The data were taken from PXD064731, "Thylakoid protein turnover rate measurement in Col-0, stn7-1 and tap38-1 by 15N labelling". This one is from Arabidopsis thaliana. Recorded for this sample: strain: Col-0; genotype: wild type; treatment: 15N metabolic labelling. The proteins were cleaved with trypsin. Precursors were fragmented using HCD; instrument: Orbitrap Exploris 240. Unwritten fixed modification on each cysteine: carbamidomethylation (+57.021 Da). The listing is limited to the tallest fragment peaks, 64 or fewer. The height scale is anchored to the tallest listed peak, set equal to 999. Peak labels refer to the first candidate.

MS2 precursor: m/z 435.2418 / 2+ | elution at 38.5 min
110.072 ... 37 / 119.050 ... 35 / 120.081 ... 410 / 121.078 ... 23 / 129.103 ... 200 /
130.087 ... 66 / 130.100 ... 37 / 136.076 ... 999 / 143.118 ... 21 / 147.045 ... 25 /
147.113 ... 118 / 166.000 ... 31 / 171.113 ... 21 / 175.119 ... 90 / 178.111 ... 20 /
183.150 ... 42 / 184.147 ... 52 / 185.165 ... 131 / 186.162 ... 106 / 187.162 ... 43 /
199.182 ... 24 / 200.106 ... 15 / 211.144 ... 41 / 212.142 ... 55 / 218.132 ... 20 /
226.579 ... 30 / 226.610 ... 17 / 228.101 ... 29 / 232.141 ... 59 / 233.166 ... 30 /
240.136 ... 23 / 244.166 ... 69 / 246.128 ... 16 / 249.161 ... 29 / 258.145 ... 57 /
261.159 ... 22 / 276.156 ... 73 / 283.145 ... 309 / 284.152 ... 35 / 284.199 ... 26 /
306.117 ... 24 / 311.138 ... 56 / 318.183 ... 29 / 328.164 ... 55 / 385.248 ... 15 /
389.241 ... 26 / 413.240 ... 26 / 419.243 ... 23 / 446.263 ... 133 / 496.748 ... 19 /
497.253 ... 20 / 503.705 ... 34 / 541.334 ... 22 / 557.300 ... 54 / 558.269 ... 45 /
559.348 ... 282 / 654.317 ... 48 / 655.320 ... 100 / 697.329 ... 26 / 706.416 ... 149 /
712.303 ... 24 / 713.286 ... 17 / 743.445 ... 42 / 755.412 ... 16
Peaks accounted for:
147.113  y1
276.156  y2
389.241  y3
446.263  y4
559.348  y5
706.416  y6
311.138  b2
129.103  y1-H2O
130.087  y1-NH3
258.145  y2-H2O
541.334  y5-H2O
283.145  a2
143.118  int(LG-CO)
171.113  int(LG)
233.166  int(FL-CO)
261.159  int(FL)
284.199  int(LGL)
318.183  int(FLG)
413.240  int(LGLE)
120.081  immonium F
136.076  immonium Y
Top candidate: YFLGLEK - almost certain, 99%
Mods: none | Molecular formula: C43H64N8O11 | Theoretical neutral mass: 868.4695 Da | Cleavages seen: 6 of 6 | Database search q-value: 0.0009 | Taxon: Arabidopsis thaliana | Observed mass: 868.469 Da | Termini: one end was not made by the enzyme